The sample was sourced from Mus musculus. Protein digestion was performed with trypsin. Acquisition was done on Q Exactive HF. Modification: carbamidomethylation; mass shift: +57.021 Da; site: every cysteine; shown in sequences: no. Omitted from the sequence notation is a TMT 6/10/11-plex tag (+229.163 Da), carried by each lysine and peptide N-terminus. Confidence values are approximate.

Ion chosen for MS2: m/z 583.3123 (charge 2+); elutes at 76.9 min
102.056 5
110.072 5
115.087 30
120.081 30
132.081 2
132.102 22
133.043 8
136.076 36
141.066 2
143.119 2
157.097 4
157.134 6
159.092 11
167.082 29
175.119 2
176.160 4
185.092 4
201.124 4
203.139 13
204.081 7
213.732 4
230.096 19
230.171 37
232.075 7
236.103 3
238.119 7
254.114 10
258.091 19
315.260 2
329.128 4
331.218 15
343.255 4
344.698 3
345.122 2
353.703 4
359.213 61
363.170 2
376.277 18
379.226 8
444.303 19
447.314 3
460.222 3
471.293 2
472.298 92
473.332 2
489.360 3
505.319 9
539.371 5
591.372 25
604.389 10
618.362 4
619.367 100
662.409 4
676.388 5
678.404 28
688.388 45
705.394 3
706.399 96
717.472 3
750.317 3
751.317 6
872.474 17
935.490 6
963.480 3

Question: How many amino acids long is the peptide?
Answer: Residue count: 8.

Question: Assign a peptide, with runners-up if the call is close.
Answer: ELFSPCAL
Confidence: firm

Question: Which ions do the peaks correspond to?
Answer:
mz,ion
132.102,y(1)
203.139,y(2)
363.170,y(3)
460.222,y(4)
359.213,b(1)
472.298,b(2)
619.367,b(3)
706.399,b(4)
963.480,b(6)
688.388,b(4)-H2O
331.218,a(1)
444.303,a(2)
591.372,a(3)
678.404,a(4)
935.490,a(6)
157.097,int(SP-CO)
167.082,int(SP-H2O)
185.092,int(SP)
204.081,int(CA-CO)
230.096,int(PC-CO)
232.075,int(CA)
258.091,int(PC)
329.128,int(PCA)
345.122,int(SPC)
102.056,E immonium
120.081,F immonium
133.043,C(cam) immonium
230.171,intact tag

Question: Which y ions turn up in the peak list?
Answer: y1, y2, y3 and y4.